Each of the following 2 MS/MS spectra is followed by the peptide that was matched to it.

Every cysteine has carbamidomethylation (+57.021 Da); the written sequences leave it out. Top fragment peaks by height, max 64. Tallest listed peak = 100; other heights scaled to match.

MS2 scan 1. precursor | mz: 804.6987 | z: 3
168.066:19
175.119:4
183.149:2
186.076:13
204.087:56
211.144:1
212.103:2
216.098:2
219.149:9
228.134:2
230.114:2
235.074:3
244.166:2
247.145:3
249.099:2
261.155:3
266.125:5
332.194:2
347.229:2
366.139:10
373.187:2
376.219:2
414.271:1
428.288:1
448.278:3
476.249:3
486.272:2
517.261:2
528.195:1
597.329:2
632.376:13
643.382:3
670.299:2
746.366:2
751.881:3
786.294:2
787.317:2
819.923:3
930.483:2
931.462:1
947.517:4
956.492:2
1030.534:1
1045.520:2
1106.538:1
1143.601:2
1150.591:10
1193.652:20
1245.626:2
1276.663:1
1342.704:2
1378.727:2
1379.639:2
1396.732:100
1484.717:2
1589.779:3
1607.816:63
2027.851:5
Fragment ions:
- y3, 347.229
- y4, 448.278
- y9, 947.517
- b2, 247.145
- b4-H2O, 373.187
- b9-H2O, 930.483
- b9-NH3, 931.462
- b10-NH3, 1030.534
- a2, 219.149
- HexNAc-2H2O oxonium, 168.066
- HexNAc-H2O oxonium, 186.076
- HexNAc oxonium, 204.087
- HexHexNAc oxonium, 366.139
- Hex2HexNAc oxonium, 528.195
- Y0++, 597.329
- Y0, 1193.652
- Y1, 1396.732
- int SQ, 216.098
- int NL, 228.134
Candidates: {"VFGSQN(+1216.42)LTTVK with an M+2 precursor": 0.90}

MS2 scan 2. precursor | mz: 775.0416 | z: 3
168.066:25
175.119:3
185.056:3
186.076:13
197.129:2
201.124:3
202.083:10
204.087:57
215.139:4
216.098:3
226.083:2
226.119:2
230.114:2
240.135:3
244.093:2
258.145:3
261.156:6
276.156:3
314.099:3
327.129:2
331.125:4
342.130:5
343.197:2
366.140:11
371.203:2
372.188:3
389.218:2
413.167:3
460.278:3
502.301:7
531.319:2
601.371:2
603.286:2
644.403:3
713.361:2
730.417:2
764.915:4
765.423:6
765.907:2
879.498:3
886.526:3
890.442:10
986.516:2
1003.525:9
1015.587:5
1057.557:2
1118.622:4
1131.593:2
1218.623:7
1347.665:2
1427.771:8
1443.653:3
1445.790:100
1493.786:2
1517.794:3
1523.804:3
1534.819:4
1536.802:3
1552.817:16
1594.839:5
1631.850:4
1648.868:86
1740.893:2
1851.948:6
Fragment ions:
- y2, 276.156
- y4, 460.278
- y5, 531.319
- y6, 644.403
- y8, 886.526
- b2, 202.083
- b9, 986.516
- b10, 1057.557
- y2-H2O, 258.145
- b2-NH3, 185.056
- HexNAc-2H2O oxonium, 168.066
- HexNAc-H2O oxonium, 186.076
- HexNAc oxonium, 204.087
- HexHexNAc oxonium, 366.140
- Y0, 1445.790
- Y1, 1648.868
- Y2, 1851.948
Candidates: {"NSTKEEILAALEK, glycosylated (about 876 Da of glycan, composition uncertain), taking the precursor as the M+1 isotope peak": 0.90}

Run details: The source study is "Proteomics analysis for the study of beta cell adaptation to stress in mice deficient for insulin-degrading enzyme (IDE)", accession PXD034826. In terms of species, the sample is from Mus musculus. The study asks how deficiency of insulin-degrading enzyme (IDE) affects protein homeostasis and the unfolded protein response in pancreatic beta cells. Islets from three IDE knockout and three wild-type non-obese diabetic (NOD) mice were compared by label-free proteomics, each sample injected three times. The sample was digested using trypsin. MS instrument: timsTOF. Where isotope peaks gave a fragment's charge, it was converted to its singly charged m/z.